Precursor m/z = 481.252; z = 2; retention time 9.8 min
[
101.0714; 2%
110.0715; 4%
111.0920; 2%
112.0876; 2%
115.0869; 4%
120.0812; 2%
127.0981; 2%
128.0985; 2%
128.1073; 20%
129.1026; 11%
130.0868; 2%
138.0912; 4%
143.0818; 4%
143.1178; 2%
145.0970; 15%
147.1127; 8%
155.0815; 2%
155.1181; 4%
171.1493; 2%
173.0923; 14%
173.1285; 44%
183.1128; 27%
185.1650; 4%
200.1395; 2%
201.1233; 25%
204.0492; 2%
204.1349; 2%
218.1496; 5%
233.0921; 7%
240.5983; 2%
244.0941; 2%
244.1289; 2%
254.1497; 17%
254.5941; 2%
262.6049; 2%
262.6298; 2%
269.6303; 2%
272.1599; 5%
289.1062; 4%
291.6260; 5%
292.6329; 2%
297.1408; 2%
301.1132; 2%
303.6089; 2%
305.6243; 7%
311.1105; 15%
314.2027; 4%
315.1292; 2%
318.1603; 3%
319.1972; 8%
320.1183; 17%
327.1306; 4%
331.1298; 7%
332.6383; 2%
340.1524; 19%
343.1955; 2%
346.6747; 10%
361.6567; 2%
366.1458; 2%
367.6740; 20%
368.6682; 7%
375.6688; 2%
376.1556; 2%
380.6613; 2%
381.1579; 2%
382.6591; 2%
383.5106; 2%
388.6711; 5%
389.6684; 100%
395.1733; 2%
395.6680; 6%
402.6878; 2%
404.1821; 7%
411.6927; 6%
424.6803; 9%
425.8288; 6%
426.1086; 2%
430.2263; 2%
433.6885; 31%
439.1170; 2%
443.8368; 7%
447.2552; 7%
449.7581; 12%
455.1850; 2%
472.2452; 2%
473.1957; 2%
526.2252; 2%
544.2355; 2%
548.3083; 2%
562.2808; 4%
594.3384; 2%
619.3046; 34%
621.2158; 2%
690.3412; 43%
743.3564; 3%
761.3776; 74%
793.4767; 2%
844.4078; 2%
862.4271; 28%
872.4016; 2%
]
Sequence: VTAAGDQTAK
How sure: 0.99
Modified residues: none | Elemental formula: C39H68N12O16 | Backbone bonds with an ion: 9 of 9 | Protein: Denticleless protein homolog (DTL, Q9NZJ0) | Organism: Homo sapiens | Precursor neutral mass: 960.489 Da | Residues whose order the peaks leave open: none
What each peak is: {"761.3776": "y8", "173.1285": "a2", "690.3412": "y7", "619.3046": "y6", "862.4271": "y9", "183.1128": "b2-H2O", "201.1233": "b2", "254.1497": "b3-H2O", "145.0970": "internal TA-CO", "173.0923": "internal TA", "129.1026": "y1-H2O", "319.1972": "y3", "147.1127": "y1", "447.2552": "y4", "272.1599": "b3", "218.1496": "y2", "143.0818": "internal AA", "562.2808": "y5", "115.0869": "internal AA-CO", "200.1395": "y2-H2O", "244.1289": "internal TAA", "301.1132": "internal GDQ", "101.0714": "immonium Q", "155.0815": "internal TA-H2O", "244.0941": "internal DQ", "343.1955": "b4", "844.4078": "y9-H2O", "315.1292": "internal AAGD", "472.2452": "precursor-H2O++", "130.0868": "y1-NH3", "430.2263": "y4-NH3"}

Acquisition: Derived from Homo sapiens. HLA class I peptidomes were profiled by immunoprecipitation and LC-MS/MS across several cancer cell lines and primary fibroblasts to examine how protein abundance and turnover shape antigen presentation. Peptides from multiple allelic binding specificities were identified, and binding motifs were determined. Recorded for this sample: strain: SUP-B15; material: cells; extract: HLA class I bound peptides (immunoprecipitation); method: Q Exactive. Spectra were acquired by HCD fragmentation.